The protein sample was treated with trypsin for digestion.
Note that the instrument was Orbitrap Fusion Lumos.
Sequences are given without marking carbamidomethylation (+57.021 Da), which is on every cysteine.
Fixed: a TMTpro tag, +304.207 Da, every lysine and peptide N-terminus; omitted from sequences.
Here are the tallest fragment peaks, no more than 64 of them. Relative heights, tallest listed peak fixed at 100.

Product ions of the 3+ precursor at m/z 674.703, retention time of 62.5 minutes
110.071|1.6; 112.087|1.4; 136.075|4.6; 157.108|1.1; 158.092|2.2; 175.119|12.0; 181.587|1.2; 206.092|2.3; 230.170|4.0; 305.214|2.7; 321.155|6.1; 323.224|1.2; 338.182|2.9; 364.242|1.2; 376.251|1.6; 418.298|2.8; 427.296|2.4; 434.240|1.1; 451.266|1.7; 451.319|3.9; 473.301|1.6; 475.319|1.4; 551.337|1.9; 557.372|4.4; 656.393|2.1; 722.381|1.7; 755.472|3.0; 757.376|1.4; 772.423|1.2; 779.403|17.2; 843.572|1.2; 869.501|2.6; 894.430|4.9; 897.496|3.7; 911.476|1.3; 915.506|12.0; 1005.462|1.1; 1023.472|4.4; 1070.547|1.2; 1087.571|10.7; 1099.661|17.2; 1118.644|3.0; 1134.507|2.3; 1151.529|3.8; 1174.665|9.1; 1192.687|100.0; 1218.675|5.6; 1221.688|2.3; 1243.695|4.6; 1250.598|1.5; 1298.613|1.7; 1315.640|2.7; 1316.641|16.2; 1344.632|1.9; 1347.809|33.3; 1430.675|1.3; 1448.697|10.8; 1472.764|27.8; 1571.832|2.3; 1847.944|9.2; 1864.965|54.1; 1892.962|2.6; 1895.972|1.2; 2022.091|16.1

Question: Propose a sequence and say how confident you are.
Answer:
  IRPTVQEDGGDVIYR	almost certain, 99%

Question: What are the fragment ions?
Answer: 1472.764 [b11]; 779.403 [y7]; 2022.091 [precursor]; 175.119 [y1]; 1448.697 [y13]; 321.155 [y2-NH3]; 894.430 [y8]; 136.075 [immonium Y]; 1243.695 [b8]; 1023.472 [y9]; 557.372 [b2-NH3]; 1151.529 [y10]; 755.472 [b4-NH3]; 338.182 [y2]; 418.298 [b1]; 305.214 [tag ion]; 1134.507 [y10-NH3]; 1571.832 [b12]; 158.092 [y1-NH3]; 722.381 [y6]; 451.266 [y3]; 1250.598 [y11]; 112.087 [immonium R-NH3]; 157.108 [y1-H2O]; 434.240 [y3-NH3]; 1005.462 [y9-H2O]

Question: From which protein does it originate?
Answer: NFU1 iron-sulfur cluster scaffold homolog, mitochondrial (Nfu1, Q9QZ23), residues 181 to 195.

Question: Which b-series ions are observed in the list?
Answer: b1, b8, b11 and b12.